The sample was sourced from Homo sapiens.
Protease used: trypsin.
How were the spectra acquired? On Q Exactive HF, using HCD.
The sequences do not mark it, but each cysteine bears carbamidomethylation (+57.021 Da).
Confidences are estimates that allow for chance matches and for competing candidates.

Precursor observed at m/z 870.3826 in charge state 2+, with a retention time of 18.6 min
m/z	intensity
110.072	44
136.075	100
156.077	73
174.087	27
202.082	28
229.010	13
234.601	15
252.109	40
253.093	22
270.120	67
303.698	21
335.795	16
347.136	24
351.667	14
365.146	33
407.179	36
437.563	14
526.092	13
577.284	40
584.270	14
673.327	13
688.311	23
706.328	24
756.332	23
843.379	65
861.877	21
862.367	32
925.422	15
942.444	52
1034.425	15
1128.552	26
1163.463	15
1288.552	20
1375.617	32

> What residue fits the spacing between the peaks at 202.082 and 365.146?
The step is 163.064; tyrosine (Y) has residue mass 163.063 and matches it.

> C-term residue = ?
It is histidine (H).

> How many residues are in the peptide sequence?
It contains 15 residues.

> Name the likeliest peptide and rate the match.
NSYSCSVVHEGLHNH (99%)

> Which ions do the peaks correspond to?
136.075 → imm(Y)
156.077 → y1
270.120 → y2
843.379 → y7
942.444 → y8
110.072 → imm(H)
577.284 → y5
252.109 → y2-H2O
407.179 → y3
365.146 → b3
1375.617 → y12
202.082 → b2
174.087 → a2
1128.552 → y10
347.136 → b3-H2O
706.328 → y6
688.311 → y12^2
253.093 → y2-NH3
925.422 → y8-NH3
1034.425 → b9

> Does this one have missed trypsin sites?
Count: 0.

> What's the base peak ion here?
m/z 136.075 represents imm(Y), namely the immonium ion of tyrosine.

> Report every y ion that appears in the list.
y1, y2, y3, y5, y6, y7, y8, y10 and y12.

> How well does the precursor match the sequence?
The calculated m/z is 870.3814, so the error is +1.4 ppm.